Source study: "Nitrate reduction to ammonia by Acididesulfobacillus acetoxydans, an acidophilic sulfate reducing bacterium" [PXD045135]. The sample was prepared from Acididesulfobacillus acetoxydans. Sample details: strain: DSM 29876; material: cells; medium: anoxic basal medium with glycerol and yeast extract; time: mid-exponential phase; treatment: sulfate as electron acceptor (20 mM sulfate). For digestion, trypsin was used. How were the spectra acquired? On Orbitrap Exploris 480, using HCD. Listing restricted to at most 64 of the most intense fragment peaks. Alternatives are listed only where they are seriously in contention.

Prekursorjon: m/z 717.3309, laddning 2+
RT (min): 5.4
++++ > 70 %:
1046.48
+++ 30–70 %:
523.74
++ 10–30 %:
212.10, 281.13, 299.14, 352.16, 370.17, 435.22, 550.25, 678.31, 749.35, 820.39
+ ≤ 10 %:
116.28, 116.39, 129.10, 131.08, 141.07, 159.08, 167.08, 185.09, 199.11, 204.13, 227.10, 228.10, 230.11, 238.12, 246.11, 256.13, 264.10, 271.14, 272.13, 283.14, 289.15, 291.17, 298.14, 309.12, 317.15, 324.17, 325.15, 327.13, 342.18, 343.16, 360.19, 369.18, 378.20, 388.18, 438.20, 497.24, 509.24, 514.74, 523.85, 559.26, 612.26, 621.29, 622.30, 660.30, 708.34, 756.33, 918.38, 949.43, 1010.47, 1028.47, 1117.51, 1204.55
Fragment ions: 204.13 = y2, 291.17 = y3, 378.20 = y4, 435.22 = y5, 550.25 = y6, 621.29 = y7, 678.31 = y8, 749.35 = y9, 820.39 = y10, 949.43 = y11, 1046.48 = y12, 523.74 = y12(2+), 1117.51 = y13, 559.26 = y13(2+), 1204.55 = y14, 159.08 = b2, 230.11 = b3, 317.15 = b4, 388.18 = b5, 129.10 = y1-H2O, 360.19 = y4-H2O, 660.30 = y8-H2O, 1028.47 = y12-H2O, 514.74 = y12-H2O(2+), 141.07 = b2-H2O, 212.10 = b3-H2O, 299.14 = b4-H2O, 370.17 = b5-H2O, 131.08 = a2, 289.15 = a4, 199.11 = int(PE-CO), 227.10 = int(PE), 228.10 = int(SAS-H2O), 238.12 = int(SAP-H2O), 246.11 = int(SAS), 256.13 = int(SAP), 271.14 = int(AAGA), 272.13 = int(EAA), 298.14 = int(APE), 369.18 = int(APEA), 497.24 = int(PEAAGA)
Rank 1: ASASAPEAAGAN(deam)GSSGK - 99%
PTMs: deamidation on N12; Elemental formula: C56H92N18O26; Theoretical neutral mass: 1432.6430 Da; Precursor error: +2.9 ppm; Share of listed intensity explained: 84%